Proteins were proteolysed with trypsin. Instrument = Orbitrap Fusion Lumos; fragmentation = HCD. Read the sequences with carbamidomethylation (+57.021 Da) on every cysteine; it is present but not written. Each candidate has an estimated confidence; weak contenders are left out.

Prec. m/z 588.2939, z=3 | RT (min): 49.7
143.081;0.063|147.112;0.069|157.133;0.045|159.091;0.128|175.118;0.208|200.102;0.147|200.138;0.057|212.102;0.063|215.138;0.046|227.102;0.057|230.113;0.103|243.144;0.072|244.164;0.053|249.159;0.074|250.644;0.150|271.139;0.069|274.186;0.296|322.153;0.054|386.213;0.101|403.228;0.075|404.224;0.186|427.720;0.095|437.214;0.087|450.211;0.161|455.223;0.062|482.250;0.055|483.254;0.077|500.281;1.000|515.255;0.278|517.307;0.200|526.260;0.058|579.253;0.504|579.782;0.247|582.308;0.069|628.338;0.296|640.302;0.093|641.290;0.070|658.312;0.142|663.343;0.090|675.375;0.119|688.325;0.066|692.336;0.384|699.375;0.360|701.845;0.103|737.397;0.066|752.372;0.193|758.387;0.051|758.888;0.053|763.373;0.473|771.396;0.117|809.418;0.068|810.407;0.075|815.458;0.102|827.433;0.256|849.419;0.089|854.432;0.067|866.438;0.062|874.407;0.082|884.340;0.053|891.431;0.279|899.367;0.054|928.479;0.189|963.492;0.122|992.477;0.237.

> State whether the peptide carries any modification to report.
Yes, specifically oxidation on M16.

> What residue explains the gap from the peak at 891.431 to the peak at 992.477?
The observed gap, 101.046, agrees with the residue mass of threonine (T), 101.048.

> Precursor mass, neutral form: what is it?
Taking the proton mass 1.00728 off the m/z and then multiplying by 3 gives 1761.860 Da.

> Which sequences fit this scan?
AAGATTANITQAIEQM(+15.99)R - 99%

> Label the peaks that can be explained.
143.081	b2
175.118	y1
200.102	b3
212.102	internal GAT-18
230.113	internal GAT
243.144	a4
271.139	b4
322.153	y2
386.213	y3-64
437.214	y7-18^2+
450.211	y3
455.223	b6-18
515.255	y4-64
526.260	b7-18
579.253	y4
628.338	y5-64
640.302	b8-18
641.290	b8-17
658.312	b8
692.336	y5
699.375	y6-64
763.373	y6
771.396	b9
827.433	y7-64
854.432	b10-18
874.407	y7-17
891.431	y7
928.479	y8-64
992.477	y8

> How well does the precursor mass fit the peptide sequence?
Error in ppm: -4.6 (calculated m/z 588.2966).

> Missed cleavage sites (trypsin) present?
Count: 0.

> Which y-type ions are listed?
y1, y2, y3, y4, y5, y6, y7 and y8.